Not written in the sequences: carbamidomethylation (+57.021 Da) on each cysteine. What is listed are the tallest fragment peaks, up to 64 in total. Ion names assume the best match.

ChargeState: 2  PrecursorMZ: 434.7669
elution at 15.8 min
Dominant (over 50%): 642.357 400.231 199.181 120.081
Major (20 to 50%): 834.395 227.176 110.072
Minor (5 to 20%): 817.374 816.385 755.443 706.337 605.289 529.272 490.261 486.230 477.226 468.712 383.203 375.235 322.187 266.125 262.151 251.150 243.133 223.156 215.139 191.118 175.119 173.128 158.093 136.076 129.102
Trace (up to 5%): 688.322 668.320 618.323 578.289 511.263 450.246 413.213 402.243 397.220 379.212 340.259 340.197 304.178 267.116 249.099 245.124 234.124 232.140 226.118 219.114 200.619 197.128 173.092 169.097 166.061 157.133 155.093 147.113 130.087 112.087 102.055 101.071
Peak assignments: 175.12 y1 | 232.14 y2 | 400.23 y4 | 200.62 y4 2+ | 529.27 y5 | 642.36 y6 | 755.44 y7 | 227.18 b2 | 340.26 b3 | 158.09 y1-NH3 | 383.20 y4-NH3 | 511.26 y5-H2O | 199.18 a2 | 169.10 int(PA) | 215.14 int(LE-CO) | 226.12 int(PAG) | 243.13 int(LE) | 102.06 imm(E) | 112.09 imm(R-NH3)
ID: IILEPAGR
Match confidence: almost certain, 99%
Elemental formula: C39H69N11O11; Monoisotopic mass: 867.5178 Da; Explained intensity: 47%; Backbone bonds with an ion: 6 of 7; Protein: Putative mannose-1-phosphate guanylyltransferase (rfbA, Q07024); Location: 79-86; Species: Vibrio cholerae

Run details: Organism: Vibrio cholerae O1 biovar El Tor str. N16961. Recorded for this sample: strain: N16961; material: membrane fraction; fraction: gel band 10. Proteolytic enzyme: trypsin. Spectra were acquired on Orbitrap Fusion Lumos.